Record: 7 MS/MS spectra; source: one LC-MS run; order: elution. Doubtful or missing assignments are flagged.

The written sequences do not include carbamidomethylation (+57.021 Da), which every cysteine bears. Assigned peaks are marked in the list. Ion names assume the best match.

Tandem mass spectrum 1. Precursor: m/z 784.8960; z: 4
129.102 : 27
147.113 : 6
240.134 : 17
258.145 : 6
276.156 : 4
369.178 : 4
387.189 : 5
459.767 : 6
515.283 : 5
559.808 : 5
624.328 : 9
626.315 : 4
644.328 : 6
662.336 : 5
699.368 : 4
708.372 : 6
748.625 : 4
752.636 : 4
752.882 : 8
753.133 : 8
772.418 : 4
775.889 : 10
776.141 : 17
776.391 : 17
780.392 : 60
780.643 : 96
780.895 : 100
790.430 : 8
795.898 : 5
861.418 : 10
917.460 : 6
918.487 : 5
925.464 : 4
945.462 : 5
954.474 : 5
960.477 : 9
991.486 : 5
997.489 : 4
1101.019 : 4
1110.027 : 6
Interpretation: unassigned

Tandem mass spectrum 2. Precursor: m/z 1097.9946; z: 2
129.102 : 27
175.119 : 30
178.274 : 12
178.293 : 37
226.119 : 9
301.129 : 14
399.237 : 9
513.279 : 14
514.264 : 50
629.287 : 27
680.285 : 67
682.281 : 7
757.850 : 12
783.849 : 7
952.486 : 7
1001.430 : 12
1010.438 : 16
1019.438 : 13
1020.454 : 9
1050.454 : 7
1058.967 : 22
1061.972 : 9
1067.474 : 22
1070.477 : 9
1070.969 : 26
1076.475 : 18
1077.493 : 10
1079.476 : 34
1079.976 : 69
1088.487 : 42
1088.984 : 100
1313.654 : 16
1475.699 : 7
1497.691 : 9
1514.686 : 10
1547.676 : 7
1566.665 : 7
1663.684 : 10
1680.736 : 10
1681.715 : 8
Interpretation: no confident match

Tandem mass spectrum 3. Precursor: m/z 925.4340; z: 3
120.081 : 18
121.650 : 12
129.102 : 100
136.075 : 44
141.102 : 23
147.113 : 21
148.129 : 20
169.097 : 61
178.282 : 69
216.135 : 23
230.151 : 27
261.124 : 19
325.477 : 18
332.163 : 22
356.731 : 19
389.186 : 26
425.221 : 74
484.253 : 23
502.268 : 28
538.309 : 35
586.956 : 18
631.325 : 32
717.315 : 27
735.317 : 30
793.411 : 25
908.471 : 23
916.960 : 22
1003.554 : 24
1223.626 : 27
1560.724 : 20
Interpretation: unknown

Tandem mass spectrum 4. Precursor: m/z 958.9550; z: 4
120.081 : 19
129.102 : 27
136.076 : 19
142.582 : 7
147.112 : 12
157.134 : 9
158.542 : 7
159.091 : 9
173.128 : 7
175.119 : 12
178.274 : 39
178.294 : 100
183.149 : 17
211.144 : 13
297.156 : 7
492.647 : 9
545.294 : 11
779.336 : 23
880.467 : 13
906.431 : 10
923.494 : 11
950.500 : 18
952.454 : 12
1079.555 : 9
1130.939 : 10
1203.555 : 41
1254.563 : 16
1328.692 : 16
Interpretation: no reliable match

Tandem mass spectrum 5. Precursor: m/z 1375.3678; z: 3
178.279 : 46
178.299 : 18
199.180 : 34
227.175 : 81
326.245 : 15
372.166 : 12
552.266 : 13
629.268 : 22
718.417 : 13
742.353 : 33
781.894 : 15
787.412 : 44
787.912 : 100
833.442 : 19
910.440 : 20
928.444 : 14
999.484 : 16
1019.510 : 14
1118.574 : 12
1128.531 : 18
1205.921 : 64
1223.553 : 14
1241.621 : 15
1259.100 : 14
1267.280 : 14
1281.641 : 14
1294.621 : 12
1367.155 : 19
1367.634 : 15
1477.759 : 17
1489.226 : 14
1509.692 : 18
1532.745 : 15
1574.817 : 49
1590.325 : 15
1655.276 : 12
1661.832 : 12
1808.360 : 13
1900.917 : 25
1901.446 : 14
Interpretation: none found

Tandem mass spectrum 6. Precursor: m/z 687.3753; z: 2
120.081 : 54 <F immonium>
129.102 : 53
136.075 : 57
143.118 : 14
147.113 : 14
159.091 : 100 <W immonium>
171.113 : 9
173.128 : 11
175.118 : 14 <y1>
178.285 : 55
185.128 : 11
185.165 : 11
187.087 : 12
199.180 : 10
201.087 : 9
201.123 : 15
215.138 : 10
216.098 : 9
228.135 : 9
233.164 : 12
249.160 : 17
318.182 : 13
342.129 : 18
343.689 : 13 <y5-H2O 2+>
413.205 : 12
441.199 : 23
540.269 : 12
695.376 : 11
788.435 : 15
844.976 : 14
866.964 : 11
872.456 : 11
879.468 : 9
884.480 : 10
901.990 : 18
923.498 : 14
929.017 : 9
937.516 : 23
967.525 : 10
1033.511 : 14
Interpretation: KAWVANFERPR, probability 0.40

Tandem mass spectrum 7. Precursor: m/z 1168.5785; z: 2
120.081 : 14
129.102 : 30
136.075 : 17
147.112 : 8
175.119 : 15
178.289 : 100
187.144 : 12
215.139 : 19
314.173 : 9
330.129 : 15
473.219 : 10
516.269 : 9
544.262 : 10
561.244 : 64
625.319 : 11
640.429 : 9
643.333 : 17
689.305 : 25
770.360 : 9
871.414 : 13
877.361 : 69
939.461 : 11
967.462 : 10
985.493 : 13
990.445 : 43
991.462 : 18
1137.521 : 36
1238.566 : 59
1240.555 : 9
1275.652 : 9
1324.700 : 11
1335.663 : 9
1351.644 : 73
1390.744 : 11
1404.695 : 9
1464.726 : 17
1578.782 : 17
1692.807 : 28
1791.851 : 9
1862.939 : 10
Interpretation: unassigned

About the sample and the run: Organism of origin: Mus musculus. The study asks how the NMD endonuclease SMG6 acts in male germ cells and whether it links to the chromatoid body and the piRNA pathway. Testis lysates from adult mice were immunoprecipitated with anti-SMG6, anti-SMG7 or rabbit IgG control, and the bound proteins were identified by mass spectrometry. Conditions of this sample: material: chromatoid body from testis; genotype: Smg6 germ-cell conditional knockout (Ngn3-Cre); extract: DDX4 immunoprecipitation (chromatoid body isolation). Peptides were produced with trypsin as the protease. MS2 spectra: HCD, acquired on LTQ Orbitrap Elite.